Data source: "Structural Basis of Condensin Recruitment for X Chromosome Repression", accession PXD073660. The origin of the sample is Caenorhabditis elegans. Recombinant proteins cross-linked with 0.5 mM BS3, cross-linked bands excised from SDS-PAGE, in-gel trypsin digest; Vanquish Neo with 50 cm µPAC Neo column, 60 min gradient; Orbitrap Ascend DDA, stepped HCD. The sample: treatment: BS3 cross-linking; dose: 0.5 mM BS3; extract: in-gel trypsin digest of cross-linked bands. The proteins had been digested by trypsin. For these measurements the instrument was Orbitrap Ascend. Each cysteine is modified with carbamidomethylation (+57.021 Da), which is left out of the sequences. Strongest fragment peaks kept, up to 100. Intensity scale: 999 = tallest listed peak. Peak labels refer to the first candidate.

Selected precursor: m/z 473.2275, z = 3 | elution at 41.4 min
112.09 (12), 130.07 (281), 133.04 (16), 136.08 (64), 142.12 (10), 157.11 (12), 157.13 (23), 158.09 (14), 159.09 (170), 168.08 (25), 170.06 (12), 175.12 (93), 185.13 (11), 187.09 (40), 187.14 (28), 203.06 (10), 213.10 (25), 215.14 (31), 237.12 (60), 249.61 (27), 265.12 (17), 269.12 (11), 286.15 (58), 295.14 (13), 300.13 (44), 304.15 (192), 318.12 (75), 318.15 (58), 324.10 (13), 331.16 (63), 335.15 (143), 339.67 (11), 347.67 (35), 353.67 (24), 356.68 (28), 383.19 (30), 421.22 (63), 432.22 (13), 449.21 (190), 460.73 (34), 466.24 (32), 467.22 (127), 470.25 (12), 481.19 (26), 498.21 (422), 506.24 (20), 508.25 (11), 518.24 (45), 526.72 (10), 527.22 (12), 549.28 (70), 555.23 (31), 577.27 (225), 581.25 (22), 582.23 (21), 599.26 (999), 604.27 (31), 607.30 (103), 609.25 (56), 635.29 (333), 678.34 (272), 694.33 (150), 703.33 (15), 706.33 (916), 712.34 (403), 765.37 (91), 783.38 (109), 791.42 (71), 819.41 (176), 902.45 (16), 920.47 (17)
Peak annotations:
175.12 → y1
335.15 → y2
168.08 → y2²⁺
498.21 → y3
249.61 → y3²⁺
599.26 → y4
300.13 → y4²⁺
712.34 → y5
356.68 → y5²⁺
783.38 → y6
286.15 → b2
449.21 → b3
635.29 → b4
318.15 → b4²⁺
706.33 → b5
353.67 → b5²⁺
819.41 → b6
920.47 → b7
460.73 → b7²⁺
157.11 → y1-H2O
158.09 → y1-NH3
318.12 → y2-NH3
481.19 → y3-NH3
581.25 → y4-H2O
582.23 → y4-NH3
694.33 → y5-H2O
347.67 → y5-H2O²⁺
765.37 → y6-H2O
383.19 → y6-H2O²⁺
269.12 → b2-NH3
902.45 → b7-H2O
421.22 → a3
607.30 → a4
678.34 → a5
791.42 → a6
467.22 → prec-H2O³⁺
157.13 → AL-CO internal
185.13 → AL internal
187.14 → LT-CO internal
215.14 → LT internal
237.12 → TY-CO internal
265.12 → TY internal
324.10 → YC internal
112.09 → imm R-NH3
133.04 → imm C(cam)
136.08 → imm Y
159.09 → imm W
Candidate sequences: {"REYWALTYCR": "confident, 99%"}
Modified residues: only the fixed ones
Elemental formula: C64H92N18O17S
Error: -0.1 ppm
Explained intensity: 82%
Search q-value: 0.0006
Organism: Caenorhabditis elegans
Residues the ladder does not order: R1-E2